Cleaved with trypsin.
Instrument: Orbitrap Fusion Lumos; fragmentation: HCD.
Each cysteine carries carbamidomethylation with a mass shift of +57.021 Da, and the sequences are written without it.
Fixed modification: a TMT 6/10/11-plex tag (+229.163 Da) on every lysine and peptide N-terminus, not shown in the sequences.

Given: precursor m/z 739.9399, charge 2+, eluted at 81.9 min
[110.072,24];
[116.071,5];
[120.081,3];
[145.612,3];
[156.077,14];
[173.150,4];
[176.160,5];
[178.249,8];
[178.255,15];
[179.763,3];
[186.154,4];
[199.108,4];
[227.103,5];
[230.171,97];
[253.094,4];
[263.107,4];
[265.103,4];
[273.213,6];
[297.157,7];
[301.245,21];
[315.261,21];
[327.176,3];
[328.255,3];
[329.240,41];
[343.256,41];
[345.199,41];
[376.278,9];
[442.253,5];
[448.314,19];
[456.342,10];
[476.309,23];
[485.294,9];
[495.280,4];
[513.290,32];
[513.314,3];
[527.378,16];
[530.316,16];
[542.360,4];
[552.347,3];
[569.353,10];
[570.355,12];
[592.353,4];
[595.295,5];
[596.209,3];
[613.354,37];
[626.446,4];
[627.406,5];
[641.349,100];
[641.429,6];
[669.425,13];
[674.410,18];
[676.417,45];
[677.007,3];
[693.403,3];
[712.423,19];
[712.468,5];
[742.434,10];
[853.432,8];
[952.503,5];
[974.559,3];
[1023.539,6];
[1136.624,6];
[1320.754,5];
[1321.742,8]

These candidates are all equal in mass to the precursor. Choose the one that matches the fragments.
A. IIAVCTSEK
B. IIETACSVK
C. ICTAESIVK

A, IIAVCTSEK.

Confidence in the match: 0.99
Matched peaks: tag ion (230.17); b1 (343.26); a1 (315.26); b3 (527.38); b2 (456.34); y1 (376.28); y5 (853.43); y8 (1136.62); y7 (1023.54); y6 (952.50); b4 (626.45); y3 (592.35); y4 (693.40); b7 (974.56)